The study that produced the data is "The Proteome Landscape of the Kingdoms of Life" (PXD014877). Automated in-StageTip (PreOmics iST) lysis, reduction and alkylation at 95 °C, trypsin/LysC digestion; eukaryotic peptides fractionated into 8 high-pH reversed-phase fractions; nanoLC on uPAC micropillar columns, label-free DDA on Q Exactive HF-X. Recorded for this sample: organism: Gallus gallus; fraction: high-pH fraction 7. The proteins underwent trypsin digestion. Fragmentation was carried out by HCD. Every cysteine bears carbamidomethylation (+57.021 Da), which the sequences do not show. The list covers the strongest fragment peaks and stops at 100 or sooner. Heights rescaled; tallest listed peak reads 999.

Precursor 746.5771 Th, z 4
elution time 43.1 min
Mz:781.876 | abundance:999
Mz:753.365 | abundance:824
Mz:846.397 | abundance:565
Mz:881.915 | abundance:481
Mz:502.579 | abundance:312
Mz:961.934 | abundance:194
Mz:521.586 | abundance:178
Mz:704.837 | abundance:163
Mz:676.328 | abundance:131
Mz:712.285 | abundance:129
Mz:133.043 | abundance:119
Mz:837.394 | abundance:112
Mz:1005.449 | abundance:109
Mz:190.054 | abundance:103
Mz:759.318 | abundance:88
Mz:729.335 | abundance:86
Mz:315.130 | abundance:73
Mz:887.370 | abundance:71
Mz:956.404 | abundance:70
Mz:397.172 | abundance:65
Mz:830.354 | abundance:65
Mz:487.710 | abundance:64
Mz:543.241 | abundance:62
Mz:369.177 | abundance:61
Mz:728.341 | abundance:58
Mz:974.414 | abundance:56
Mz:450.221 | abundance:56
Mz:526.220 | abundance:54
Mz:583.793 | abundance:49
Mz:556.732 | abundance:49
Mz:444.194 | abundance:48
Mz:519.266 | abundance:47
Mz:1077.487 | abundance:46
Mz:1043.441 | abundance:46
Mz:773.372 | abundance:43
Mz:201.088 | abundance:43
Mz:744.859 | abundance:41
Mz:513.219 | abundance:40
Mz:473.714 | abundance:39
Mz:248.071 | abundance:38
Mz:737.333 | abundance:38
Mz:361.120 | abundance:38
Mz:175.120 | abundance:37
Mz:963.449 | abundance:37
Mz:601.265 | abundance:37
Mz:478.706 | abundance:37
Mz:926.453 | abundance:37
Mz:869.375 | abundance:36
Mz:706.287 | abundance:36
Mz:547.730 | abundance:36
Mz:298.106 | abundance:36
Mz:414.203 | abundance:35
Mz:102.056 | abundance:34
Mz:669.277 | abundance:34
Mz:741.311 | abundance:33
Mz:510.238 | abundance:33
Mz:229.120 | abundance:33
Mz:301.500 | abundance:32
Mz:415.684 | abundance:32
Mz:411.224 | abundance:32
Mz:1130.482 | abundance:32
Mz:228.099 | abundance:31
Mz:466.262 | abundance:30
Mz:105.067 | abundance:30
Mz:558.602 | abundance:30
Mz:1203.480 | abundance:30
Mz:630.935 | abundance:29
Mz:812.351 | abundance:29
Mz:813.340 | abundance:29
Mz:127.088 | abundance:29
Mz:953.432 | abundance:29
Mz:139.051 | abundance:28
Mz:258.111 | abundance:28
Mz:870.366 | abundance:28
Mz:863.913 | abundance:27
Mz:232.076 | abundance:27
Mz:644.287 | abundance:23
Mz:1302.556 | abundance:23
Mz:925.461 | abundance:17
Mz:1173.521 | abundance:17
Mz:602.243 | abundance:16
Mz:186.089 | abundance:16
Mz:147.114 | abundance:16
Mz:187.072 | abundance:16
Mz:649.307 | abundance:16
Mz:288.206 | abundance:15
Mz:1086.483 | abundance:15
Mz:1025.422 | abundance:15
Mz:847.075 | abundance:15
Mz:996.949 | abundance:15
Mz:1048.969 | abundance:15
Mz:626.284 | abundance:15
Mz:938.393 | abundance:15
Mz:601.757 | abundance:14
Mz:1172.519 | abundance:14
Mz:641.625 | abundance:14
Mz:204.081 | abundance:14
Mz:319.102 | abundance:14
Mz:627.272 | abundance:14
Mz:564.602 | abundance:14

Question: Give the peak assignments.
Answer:
175.120	y1
519.266	y9++
583.793	y10++
676.328	y12++
704.837	y13++
753.365	y14++
502.579	y14+++
781.876	y15++
521.586	y15+++
846.397	y16++
564.602	y16+++
881.915	y17++
961.934	y18++
641.625	y18+++
1005.449	y19++
1048.969	y20++
1077.487	y21++
186.089	b2
315.130	b3
414.203	b4
543.241	b5
644.287	b6
759.318	b7
830.354	b8
887.370	b9
974.414	b10
744.859	y14-NH3++
773.372	y15-NH3++
837.394	y16-H2O++
298.106	b3-NH3
397.172	b4-NH3
526.220	b5-NH3
626.284	b6-H2O
741.311	b7-H2O
812.351	b8-H2O
869.375	b9-H2O
956.404	b10-H2O
1043.441	b11-H2O
187.072	int GE
201.088	int AE
204.081	int CA-CO
229.120	int EV
232.076	int CA
248.071	int SC
258.111	int QE
361.120	int CAE
102.056	imm(E)
133.043	imm(C(cam))

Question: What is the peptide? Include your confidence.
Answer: QGEVETDAGSSCAEGPGGQEQESARPHGR - firm

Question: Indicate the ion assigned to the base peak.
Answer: m/z 781.876 is due to y15++, that is, the last 15 residues (GPGGQEQESARPHGR), charge 2+.

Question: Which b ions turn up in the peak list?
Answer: b2, b3, b4, b5, b6, b7, b8, b9 and b10.

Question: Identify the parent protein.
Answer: Formin homology 2 domain containing 1 (FHOD1, A0A8V0ZKT1, Gallus gallus), residues 685 to 713.

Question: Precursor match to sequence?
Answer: By calculation the m/z is 746.5762, which means an error of +1.2 ppm.